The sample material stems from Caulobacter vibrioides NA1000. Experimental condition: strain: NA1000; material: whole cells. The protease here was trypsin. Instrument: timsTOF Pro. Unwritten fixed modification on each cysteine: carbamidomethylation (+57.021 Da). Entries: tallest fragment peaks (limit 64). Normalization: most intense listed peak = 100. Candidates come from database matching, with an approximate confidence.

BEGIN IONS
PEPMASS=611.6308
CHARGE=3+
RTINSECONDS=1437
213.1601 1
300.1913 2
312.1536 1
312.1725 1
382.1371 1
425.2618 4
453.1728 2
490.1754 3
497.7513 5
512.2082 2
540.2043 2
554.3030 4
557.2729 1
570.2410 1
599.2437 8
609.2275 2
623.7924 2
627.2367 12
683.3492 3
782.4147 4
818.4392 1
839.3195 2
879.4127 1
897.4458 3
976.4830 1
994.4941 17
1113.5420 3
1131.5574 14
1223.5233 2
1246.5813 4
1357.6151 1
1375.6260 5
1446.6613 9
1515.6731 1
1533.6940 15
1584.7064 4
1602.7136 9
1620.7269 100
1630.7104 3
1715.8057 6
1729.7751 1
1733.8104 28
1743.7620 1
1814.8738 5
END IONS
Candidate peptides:
#1 VLSSAEDHPDVEELHR: almost certain
Molecular formula: C77H121N23O29 | Monoisotopic mass: 1831.8701 Da | Matched intensity: 83% | Protein: Ferric uptake regulation protein (fur, A0A0H3C2M1) | Protein positions: 25-40 | Protein's organism: Caulobacter vibrioides | Observed mass: 1831.871 Da | Stretches of unproven order: L14-R16
Assignments: b2 at 213.1601, b3 at 300.1913, internal-PDV at 312.1536, internal-EDH at 382.1371, y3 at 425.2618, internal-AEDH at 453.1728, y8²⁺ at 497.7513, y4 at 554.3030, y9-H2O²⁺ at 557.2729, internal-PDVEE at 570.2410, y10²⁺ at 623.7924, y5 at 683.3492, y6 at 782.4147, y7 at 897.4458, y8-H2O at 976.4830, y8 at 994.4941, y9-H2O at 1113.5420, y9 at 1131.5574, y10 at 1246.5813, y11-H2O at 1357.6151, y11 at 1375.6260, y12 at 1446.6613, y13-H2O at 1515.6731, y13 at 1533.6940, y14-H2O at 1602.7136, y14 at 1620.7269, y15-H2O at 1715.8057, y15 at 1733.8104